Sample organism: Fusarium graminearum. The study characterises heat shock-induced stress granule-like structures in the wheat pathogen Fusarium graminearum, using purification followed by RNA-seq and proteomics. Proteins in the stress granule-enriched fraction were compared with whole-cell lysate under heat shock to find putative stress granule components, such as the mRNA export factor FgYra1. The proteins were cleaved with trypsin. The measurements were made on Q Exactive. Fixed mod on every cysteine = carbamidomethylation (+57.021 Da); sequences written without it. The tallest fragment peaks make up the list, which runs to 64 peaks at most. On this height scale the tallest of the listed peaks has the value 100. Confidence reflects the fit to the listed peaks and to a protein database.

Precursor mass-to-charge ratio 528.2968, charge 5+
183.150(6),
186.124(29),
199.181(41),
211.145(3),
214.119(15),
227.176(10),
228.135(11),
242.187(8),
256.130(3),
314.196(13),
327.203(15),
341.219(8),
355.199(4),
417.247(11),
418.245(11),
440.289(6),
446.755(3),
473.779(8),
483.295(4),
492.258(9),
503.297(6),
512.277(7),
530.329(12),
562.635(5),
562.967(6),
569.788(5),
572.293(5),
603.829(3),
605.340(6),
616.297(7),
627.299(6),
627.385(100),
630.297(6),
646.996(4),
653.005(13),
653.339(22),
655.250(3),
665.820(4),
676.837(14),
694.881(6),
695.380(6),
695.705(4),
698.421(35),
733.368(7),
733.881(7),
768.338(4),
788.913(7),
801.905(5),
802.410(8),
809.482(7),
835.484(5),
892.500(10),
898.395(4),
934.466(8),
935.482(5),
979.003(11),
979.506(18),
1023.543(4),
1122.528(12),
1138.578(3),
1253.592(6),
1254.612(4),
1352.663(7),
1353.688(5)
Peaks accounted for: 417.247 y3 +LER, 530.329 y4 +I, 627.385 y5 +P, 314.196 y5^2, 698.421 y6 +A, 835.484 y7 +H, 418.245 y7^2, 892.500 y8 +G, 446.755 y8^2, 1023.543 y9 +M, 512.277 y9^2, 1138.578 y10 +D, 569.788 y10^2, 1253.592 y11 +D, 627.299 y11^2, 1352.663 y12 +V, 676.837 y12^2, 801.905 y14^2 +HI, 979.003 y18^2, 653.005 y18^3, 695.705 y19^3 +K, 227.176 b2 +LI, 341.219 b3 +N, 440.289 b4 +V, 199.181 a2, 183.150 int(PI-28), 186.124 int(NV-28), 211.145 int(PI), 214.119 int(NV), 228.135 int(IN), 242.187 int(LK), 256.130 int(PGT), 327.203 int(INV), 355.199 int(PGTV), 492.258 int(PGTVH), 605.340 int(PGTVHI), 653.339 y18^3 13C, 802.410 y14^2 13C, 979.506 y18^2 13C
Possible peptides:
1. LINVLKPGTVHIVDDMGHAPILER, 99%
Modified residues: none
Calculated monoisotopic mass: 2636.4472 Da
Precursor mass error: +0.1 ppm
Share of listed intensity explained: 78%
Cleavages seen: 16 of 23
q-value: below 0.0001
Taxon: Gibberella zeae
Observed mass: 2636.448 Da
Stretches of unproven order: P7-V10, H11-I12, L22-R24